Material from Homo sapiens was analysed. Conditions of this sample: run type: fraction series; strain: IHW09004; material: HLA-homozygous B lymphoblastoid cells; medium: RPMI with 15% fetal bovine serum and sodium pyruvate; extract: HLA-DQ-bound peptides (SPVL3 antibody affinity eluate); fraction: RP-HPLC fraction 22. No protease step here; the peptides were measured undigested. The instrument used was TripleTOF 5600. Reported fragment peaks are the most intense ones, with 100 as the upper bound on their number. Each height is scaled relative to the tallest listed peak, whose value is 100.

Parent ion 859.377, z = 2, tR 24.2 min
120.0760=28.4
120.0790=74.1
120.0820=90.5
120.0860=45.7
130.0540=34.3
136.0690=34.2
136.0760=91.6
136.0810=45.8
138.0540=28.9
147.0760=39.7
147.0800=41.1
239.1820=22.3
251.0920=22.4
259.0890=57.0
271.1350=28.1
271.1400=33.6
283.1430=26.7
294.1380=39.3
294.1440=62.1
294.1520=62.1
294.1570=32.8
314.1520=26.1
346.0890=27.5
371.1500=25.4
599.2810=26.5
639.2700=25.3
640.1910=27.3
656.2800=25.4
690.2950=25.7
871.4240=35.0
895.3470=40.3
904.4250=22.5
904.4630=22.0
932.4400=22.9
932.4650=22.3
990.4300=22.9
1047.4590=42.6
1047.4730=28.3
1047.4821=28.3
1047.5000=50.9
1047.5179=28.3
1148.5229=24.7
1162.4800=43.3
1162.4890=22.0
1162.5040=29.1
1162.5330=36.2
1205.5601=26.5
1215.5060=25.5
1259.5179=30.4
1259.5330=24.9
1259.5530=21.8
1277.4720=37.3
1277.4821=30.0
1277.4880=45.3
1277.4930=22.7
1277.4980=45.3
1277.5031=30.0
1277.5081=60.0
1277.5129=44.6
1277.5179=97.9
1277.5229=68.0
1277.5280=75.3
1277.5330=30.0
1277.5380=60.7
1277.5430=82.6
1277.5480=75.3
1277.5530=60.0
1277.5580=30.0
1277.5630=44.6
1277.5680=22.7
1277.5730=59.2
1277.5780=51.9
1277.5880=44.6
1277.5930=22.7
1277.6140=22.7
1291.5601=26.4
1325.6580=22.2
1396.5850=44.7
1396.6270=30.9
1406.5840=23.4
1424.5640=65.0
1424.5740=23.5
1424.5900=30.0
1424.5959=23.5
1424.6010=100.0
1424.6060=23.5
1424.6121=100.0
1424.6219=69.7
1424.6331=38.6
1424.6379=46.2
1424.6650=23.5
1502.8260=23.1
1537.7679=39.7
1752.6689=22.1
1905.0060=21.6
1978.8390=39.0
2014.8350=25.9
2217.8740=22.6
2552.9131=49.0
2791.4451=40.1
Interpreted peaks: y1+ at 147.0760, y2+ at 294.1440, b8+ at 932.4400, b9+ at 1047.4730, b10+ at 1162.5040, b11+ at 1277.5280, b11++ at 639.2700, b12+ at 1424.5959, b11-H2O+ at 1259.5179, b12-H2O+ at 1406.5840, immonium F at 120.0820, immonium Y at 136.0760
ID: GPDTERIYDDDFFQ [good, 90%]
Molecular formula: C76H104N18O28 | Calculated mass: 1716.7267 Da | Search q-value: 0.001 | Source protein: Ubiquitin-like modifier-activating enzyme 1 (UBA1, P22314) | Protein positions: 553-566 | Neutral mass: 1716.739 Da